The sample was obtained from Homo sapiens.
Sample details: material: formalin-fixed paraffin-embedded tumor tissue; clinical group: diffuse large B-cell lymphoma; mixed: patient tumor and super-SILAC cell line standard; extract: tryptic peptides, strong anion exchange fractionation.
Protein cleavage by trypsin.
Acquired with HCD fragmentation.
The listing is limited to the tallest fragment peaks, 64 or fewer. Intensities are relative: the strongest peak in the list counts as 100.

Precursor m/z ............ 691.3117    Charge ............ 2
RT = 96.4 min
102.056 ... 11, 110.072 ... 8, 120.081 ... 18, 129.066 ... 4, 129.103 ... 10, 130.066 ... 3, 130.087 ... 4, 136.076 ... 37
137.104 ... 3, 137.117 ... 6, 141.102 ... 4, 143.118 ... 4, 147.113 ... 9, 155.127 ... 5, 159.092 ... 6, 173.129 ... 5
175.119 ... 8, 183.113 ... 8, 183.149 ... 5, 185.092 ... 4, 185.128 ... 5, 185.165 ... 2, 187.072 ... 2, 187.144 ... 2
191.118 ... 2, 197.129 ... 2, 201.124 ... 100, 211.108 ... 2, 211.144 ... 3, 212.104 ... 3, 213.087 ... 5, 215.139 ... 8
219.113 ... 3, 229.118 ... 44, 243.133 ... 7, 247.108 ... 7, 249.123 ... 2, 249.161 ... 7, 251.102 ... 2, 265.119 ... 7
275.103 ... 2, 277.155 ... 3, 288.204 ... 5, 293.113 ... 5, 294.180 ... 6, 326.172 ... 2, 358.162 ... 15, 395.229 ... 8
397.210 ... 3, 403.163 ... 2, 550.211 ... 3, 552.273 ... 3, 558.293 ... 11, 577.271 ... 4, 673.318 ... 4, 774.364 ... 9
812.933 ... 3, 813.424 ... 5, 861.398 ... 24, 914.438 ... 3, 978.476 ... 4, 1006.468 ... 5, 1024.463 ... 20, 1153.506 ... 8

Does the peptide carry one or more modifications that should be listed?
Yes, it has deamidation on Q3.

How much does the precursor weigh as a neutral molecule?
1380.609 Da, the result of (m/z minus 1.00728) times 2.

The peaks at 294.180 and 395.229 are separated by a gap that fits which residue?
Subtraction gives 101.049, which matches the residue mass of threonine (T) (101.048).

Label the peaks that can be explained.
120.081 (F immonium), 129.103 (y1-H2O), 130.087 (y1-NH3), 136.076 (Y immonium), 147.113 (y1), 201.124 (a2), 211.108 (b2-H2O), 215.139 (int(LQ[Deamidated]-CO)), 229.118 (b2), 243.133 (int(LQ[Deamidated])), 247.108 (int(YT-H2O)), 249.123 (int(TF)), 251.102 (int(YS)), 265.119 (int(YT)), 277.155 (y2-NH3), 293.113 (int(Q[Deamidated]Y)), 294.180 (y2), 358.162 (b3), 395.229 (y3), 558.293 (y4), 673.318 (y5), 774.364 (y6), 861.398 (y7), 1024.463 (y8), 1153.506 (y9)

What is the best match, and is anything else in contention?
DLQ[Deamidated]YSTDYTFK (near certain, 99%)

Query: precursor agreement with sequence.
The m/z should be 691.3115 in theory, so the error is +0.2 ppm.